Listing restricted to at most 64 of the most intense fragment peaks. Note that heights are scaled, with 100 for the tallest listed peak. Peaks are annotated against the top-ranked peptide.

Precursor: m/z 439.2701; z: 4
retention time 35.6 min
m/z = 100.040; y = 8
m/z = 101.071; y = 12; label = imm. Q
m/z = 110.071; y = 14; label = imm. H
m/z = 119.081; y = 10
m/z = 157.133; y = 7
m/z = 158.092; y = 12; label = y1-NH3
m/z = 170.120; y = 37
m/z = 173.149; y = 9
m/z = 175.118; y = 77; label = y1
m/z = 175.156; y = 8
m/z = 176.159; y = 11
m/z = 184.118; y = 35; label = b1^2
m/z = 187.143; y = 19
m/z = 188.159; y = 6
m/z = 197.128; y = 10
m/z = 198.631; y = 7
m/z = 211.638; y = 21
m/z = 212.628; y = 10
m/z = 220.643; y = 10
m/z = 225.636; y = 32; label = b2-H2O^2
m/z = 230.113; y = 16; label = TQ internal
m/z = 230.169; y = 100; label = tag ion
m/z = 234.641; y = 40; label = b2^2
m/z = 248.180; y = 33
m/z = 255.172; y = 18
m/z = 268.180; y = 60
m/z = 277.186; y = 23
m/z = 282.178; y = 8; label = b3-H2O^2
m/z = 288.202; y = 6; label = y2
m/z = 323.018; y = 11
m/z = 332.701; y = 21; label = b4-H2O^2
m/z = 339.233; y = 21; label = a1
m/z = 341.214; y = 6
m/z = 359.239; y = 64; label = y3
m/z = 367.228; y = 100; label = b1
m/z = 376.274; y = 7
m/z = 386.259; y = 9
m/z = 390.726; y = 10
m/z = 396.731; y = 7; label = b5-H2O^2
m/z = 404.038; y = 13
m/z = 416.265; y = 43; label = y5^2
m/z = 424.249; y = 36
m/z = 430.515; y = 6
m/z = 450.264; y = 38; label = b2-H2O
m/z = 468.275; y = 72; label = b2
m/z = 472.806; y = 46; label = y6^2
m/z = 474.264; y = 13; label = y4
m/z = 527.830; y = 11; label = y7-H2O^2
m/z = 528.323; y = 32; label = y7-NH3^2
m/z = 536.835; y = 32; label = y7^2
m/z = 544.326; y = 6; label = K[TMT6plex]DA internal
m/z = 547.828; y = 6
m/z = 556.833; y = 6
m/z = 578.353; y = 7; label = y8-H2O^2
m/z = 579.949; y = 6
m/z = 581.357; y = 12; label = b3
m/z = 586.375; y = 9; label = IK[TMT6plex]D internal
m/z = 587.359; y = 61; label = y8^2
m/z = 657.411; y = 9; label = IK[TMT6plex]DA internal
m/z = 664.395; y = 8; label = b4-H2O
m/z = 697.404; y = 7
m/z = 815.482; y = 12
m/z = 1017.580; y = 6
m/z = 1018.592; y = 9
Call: [TMT6plex]-HTLTQIK[TMT6plex]DAIR
Match probability: 99%
Other candidates: none close
PTMs: a TMT 6/10/11-plex tag on the N-terminus and a TMT 6/10/11-plex tag on K7
Chemical formula: C72[13C]8H138N20[15N]2O21
Theoretical neutral mass: 1753.0616 Da
Bonds covered: 10 of 10
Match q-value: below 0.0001
Protein match: T-complex protein 1 subunit zeta (Cct6a, P80317)
Residues whose order the peaks leave open: none

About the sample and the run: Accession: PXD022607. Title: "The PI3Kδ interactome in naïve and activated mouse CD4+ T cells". Species: Mus musculus. Sample details: material: CD4+ T cell blasts; extract: streptavidin affinity purification; mixed: p110δ-AviTag vs control pull-down, unstimulated vs TCR-stimulated. Proteolysis: trypsin. Instrument = Q Exactive Plus; fragmentation = HCD.